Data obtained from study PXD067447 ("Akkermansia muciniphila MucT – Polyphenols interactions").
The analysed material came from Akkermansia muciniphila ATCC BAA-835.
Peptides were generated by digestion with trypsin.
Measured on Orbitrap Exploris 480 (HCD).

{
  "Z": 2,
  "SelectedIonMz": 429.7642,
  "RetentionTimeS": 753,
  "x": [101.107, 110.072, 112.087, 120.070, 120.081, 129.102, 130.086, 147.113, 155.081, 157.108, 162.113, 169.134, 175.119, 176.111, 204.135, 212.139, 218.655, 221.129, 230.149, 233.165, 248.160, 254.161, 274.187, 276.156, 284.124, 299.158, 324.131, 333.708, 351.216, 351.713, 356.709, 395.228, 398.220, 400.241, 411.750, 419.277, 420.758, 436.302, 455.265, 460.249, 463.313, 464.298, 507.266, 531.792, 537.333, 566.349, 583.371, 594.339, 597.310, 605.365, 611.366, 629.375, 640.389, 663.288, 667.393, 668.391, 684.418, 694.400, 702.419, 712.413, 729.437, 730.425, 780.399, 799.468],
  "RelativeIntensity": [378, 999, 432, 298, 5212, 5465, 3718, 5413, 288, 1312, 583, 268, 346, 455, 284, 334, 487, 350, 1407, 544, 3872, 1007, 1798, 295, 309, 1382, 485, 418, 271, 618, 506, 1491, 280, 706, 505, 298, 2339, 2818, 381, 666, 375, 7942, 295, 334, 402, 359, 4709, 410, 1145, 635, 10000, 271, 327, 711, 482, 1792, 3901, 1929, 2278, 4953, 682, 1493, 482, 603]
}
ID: RPPIFTK (very high)
Share of listed intensity explained: 75% | Backbone bonds with an ion: 6 of 6 | From protein: Glycosyl hydrolase family 109 protein 1 (Amuc_0017, B2UL75) | Position in protein: 126-132 | Taxon: Akkermansia muciniphila | Observed mass: 857.514 Da | Order not shown by the fragments: none
Fragment annotation: [(147.113, "y1"), (248.160, "y2"), (395.228, "y3"), (605.365, "y5"), (702.419, "y6"), (351.713, "y6++"), (254.161, "b2"), (351.216, "b3"), (464.298, "b4"), (611.366, "b5"), (712.413, "b6"), (356.709, "b6++"), (129.102, "y1-H2O"), (130.086, "y1-NH3"), (230.149, "y2-H2O"), (594.339, "b5-NH3"), (694.400, "b6-H2O"), (436.302, "a4"), (583.371, "a5"), (684.418, "a6"), (420.758, "precursor-H2O++"), (455.265, "internal PPIF"), (101.107, "imm(K)"), (112.087, "imm(R-NH3)"), (120.081, "imm(F)")]